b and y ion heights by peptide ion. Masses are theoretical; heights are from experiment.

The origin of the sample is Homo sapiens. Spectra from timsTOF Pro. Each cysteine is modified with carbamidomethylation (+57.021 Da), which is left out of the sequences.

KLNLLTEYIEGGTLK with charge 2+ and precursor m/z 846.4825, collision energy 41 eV
{260.197, 21%} y2
{356.229, 75%} b3
{469.313, 93%} b4
{475.287, 48%} y5
{582.397, 40%} b5
{604.330, 71%} y6
{683.445, 100%} b6
{812.488, 43%} b7
{880.477, 34%} y8
{975.551, 38%} b8
{1009.520, 66%} y9
{1088.635, 47%} b9
{1110.568, 46%} y10
{1223.652, 80%} y11
{1336.736, 79%} y12
{1450.779, 40%} y13

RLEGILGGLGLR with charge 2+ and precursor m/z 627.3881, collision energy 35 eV
{399.235, 100%} b3
{456.257, 53%} b4
{569.341, 63%} b5
{572.352, 48%} y6
{682.425, 68%} b6
{685.436, 45%} y7
{739.446, 54%} b7
{796.468, 8%} b8
{798.520, 60%} y8
{855.541, 75%} y9
{909.552, 71%} b9
{966.573, 54%} b10
{984.584, 65%} y10
{1079.657, 57%} b11
{1097.668, 36%} y11

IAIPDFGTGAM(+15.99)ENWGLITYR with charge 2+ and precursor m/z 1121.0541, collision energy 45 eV
{298.213, 77%} b3
{395.265, 51%} b4
{439.230, 100%} y3
{552.314, 67%} y4
{657.361, 70%} b6
{722.420, 59%} y6
{815.430, 78%} b8
{1090.524, 54%} b11
{1151.584, 39%} y9

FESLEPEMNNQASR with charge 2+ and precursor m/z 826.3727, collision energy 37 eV
{262.151, 34%} y2
{277.118, 35%} b2
{333.188, 46%} y3
{364.150, 68%} b3
{461.247, 38%} y4
{477.234, 57%} b4
{575.290, 31%} y5
{606.277, 42%} b5
{689.333, 29%} y6
{703.330, 12%} b6
{820.373, 30%} y7
{832.372, 26%} b7
{949.416, 10%} y8
{963.413, 17%} b8
{1046.468, 100%} y9
{1175.511, 47%} y10
{1191.499, 13%} b10
{1288.595, 34%} y11
{1375.627, 15%} y12

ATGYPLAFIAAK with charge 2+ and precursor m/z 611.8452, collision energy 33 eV
{218.150, 27%} y2
{393.177, 25%} b4
{402.271, 17%} y4
{490.230, 12%} b5
{549.340, 17%} y5
{620.377, 16%} y6
{733.461, 59%} y7
{830.513, 100%} y8
{993.577, 17%} y9
{1005.540, 21%} b10
{1050.598, 29%} y10

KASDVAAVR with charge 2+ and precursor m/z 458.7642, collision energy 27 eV
{345.224, 78%} y3
{402.198, 74%} b4
{416.262, 100%} y4
{515.330, 79%} y5
{572.304, 89%} b6
{630.357, 67%} y6
{717.389, 46%} y7
{788.426, 81%} y8

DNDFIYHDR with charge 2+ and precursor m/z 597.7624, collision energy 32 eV
{230.077, 42%} b2
{290.146, 22%} y2
{345.104, 83%} b3
{427.205, 49%} y3
{492.173, 41%} b4
{590.268, 100%} y4
{605.257, 30%} b5
{703.352, 67%} y5
{850.421, 33%} y6
{965.448, 47%} y7

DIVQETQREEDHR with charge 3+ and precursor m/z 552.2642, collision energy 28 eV
{312.178, 60%} y2
{485.228, 68%} y7^2
{535.752, 72%} y8^2
{556.247, 62%} y4
{600.274, 70%} y9^2
{664.303, 100%} y10^2
{685.290, 57%} y5
{713.837, 72%} y11^2

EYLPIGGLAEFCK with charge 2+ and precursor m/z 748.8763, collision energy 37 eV
{293.113, 100%} b2
{307.143, 24%} y2
{406.197, 24%} b3
{454.212, 24%} y3
{503.250, 23%} b4
{583.254, 30%} y4
{616.334, 25%} b5
{654.292, 37%} y5
{673.356, 15%} b6
{767.376, 14%} y6
{824.397, 9%} y7
{843.461, 22%} b8
{881.419, 68%} y8
{994.503, 34%} y9
{1091.555, 61%} y10
{1204.639, 12%} y11

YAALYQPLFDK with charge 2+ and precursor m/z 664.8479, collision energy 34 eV
{235.108, 27%} b2
{306.145, 29%} b3
{409.208, 30%} y3
{419.229, 22%} b4
{522.292, 6%} y4
{582.292, 22%} b5
{619.345, 100%} y5
{747.404, 15%} y6
{910.467, 33%} y7
{1023.551, 28%} y8
{1094.588, 32%} y9
{1165.625, 30%} y10

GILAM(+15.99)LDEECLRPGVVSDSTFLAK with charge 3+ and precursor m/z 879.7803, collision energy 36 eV
{284.197, 41%} b3
{331.234, 88%} y3
{502.269, 54%} b5
{610.830, 61%} y12^2
{615.353, 38%} b6
{666.382, 34%} y6
{688.880, 49%} y13^2
{709.344, 100%} b12^2
{786.381, 43%} b14^2
{825.438, 58%} y15^2
{835.916, 50%} b15^2
{859.423, 51%} b8
{868.441, 37%} y8
{885.450, 71%} b16^2
{889.959, 69%} y16^2
{954.480, 41%} y17^2
{988.466, 24%} b9
{1011.994, 4%} y18^2
{1068.536, 58%} y19^2
{1142.053, 22%} y20^2
{1177.572, 55%} y21^2
{1220.652, 29%} y12
{1234.114, 12%} y22^2

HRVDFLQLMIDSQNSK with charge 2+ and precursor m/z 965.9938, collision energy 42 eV
{508.263, 87%} b4
{563.278, 81%} y5
{655.331, 57%} b5
{678.305, 73%} y6
{768.415, 90%} b6
{791.389, 74%} y7
{896.474, 91%} b7
{922.430, 22%} y8
{1035.514, 100%} y9